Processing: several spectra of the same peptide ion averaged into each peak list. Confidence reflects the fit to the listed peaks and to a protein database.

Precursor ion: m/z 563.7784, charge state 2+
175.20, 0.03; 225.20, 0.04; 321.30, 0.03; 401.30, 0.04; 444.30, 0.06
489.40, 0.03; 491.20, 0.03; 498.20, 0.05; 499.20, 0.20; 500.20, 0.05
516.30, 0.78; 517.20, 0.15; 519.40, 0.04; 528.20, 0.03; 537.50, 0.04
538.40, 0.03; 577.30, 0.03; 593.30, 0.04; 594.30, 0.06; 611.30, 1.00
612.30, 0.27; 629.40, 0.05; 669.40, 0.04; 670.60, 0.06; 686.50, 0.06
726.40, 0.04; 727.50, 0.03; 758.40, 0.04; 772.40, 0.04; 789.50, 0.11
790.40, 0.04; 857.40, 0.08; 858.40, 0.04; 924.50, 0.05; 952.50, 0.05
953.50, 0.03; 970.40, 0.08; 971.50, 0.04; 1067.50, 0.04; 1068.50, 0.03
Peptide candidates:
1) RLMDLGCYR - 99%
Mods: none; Elemental formula: C47H79N15O13S2; Calculated mass: 1125.5423 Da; Intensity explained: 84%; Bonds covered: 8 of 8; Species: Escherichia coli
Ions assigned:
y5 611.30
b4 516.30
y5 M+1 612.30
b4-NH3 499.20
b4 M+1 517.20
b7 789.50
y7 857.40
y8 970.40
b6 686.50
y5-NH3 594.30
b4-NH3 M+1 500.20
a8 924.50
b5 629.40
y6 726.40
b3 401.30
y8 M+1 971.50
y7 M+1 858.40
b7 M+1 790.40
b6-NH3 669.40
b7-NH3 772.40
y5-H2O 593.30
y2-NH3 321.30
y1 175.20

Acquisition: The sample originates from Escherichia coli. The experiment used CID for fragmentation. The fragment scans are low resolution (about ±0.5 m/z).